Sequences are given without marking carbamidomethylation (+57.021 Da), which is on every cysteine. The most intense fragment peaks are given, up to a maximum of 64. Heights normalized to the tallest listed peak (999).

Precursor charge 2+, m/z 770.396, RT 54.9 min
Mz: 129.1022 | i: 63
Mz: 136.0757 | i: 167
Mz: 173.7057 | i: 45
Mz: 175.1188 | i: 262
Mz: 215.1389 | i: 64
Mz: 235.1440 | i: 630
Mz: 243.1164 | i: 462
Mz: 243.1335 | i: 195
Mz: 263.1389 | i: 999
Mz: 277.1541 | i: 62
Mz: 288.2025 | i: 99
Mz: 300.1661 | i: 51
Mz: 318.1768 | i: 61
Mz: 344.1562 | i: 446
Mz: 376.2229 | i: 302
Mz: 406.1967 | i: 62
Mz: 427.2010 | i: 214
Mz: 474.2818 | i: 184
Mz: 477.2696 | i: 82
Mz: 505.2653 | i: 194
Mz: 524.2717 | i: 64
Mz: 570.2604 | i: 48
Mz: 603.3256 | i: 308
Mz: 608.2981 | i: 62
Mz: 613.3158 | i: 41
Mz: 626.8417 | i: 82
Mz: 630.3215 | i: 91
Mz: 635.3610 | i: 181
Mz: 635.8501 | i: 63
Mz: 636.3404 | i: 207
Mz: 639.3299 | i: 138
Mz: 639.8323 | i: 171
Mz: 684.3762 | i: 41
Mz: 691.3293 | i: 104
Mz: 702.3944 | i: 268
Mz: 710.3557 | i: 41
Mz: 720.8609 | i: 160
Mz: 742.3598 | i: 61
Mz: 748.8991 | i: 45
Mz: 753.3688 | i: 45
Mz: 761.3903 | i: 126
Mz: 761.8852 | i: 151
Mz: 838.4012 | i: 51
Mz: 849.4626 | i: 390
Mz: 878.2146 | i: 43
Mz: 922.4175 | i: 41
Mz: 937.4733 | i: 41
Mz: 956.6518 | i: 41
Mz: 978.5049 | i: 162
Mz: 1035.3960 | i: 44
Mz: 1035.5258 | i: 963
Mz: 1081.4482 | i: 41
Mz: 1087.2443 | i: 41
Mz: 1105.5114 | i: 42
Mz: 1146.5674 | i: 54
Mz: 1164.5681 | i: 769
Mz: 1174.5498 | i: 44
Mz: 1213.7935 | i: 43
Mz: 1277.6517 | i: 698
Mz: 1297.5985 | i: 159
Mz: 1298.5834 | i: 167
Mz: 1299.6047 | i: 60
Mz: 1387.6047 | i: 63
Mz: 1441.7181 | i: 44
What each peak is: 263.1389 = b2, 1035.5258 = y8, 1164.5681 = y9, 1277.6517 = y10, 235.1440 = a2, 849.4626 = y6, 603.3256 = y4, 376.2229 = b3, 702.3944 = y5, 175.1188 = y1, 243.1335 = int LE, 505.2653 = b4, 474.2818 = y3, 639.8323 = y10++ 13C, 136.0757 = immonium Y, 978.5049 = y7, 720.8609 = y11++, 761.8852 = parent-NH3++, 639.3299 = y10++, 761.3903 = parent-H2O++, 691.3293 = b6, 288.2025 = y2, 630.3215 = y10-H2O++, 477.2696 = a4, 215.1389 = int LE-CO, 277.1541 = int YL, 406.1967 = int YLE, 1146.5674 = y9-H2O, 838.4012 = b7, 684.3762 = y5-H2O, 937.4733 = b8
First choice: VYLEGEFVEWLR, 0.99
Mods: none
Formula: C74H106N16O20
Theoretical neutral mass: 1538.7769 Da
Intensity explained: 72%
Backbone bonds with an ion: 11 of 11
Neutral mass: 1538.777 Da

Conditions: The sample: run type: standard. Fragmented using HCD. The peptides are synthetic standards.